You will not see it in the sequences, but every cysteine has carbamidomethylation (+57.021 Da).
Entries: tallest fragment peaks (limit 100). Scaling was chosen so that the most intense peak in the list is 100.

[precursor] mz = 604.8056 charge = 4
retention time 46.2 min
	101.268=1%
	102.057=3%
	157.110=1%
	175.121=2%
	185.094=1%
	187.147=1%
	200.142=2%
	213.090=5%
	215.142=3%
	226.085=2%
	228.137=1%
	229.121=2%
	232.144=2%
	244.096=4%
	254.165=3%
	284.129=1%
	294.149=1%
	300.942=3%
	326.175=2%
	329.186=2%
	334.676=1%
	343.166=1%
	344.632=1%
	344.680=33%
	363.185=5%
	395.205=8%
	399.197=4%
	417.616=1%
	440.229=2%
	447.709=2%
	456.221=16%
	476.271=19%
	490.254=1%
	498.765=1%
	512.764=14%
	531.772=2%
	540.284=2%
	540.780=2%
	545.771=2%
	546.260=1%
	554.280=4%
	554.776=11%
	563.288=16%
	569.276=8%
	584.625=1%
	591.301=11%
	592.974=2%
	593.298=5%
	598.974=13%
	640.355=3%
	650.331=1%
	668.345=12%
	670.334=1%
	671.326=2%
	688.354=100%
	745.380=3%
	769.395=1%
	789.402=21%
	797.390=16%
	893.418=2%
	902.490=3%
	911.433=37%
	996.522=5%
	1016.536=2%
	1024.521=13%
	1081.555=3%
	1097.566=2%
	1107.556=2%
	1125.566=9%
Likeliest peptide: RPGEEVENLTPDIMGRLLFDD (confidence 0.99)
Monoisotopic mass: 2415.1740 Da | Measured neutral mass: 2415.193 Da | Termini: one end was not made by the enzyme
Explained peaks: 102.06 = E immonium, 185.09 = int(PD-CO), 187.15 = int(LT-CO), 200.14 = int(NL-CO), 213.09 = int(PD), 215.14 = int(LT), 226.09 = int(EN-H2O), 228.14 = int(NL), 229.12 = int(EV), 244.10 = int(EN), 254.17 = b2+, 284.13 = int(PGE), 326.18 = int(PDI), 329.19 = int(NLT), 334.68 = b6++, 343.17 = int(VEN), 399.20 = b7++, 440.23 = b4+, 447.71 = b8-NH3++, 456.22 = b8++, 512.76 = b9++, 531.77 = y9-NH3++, 540.28 = y9++, 540.78 = y9++ isotope, 554.28 = b10-H2O++, 554.78 = b10-NH3++, 563.29 = b10++, 569.28 = b5+, 598.97 = b16+++, 640.36 = a6+, 650.33 = b6-H2O+, 668.35 = b6+, 769.40 = a7+, 797.39 = b7+, 893.42 = b8-H2O+, 911.43 = b8+, 996.52 = a9+, 1024.52 = b9+, 1097.57 = a10+, 1107.56 = b10-H2O+, 1125.57 = b10+

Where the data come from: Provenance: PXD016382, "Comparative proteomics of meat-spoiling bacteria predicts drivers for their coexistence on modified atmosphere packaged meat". Sample details: material: bacterial cells; medium: meat simulation medium; time: exponential growth phase. Protein digestion was performed with trypsin. Which instrument and fragmentation? Q Exactive HF-X and HCD.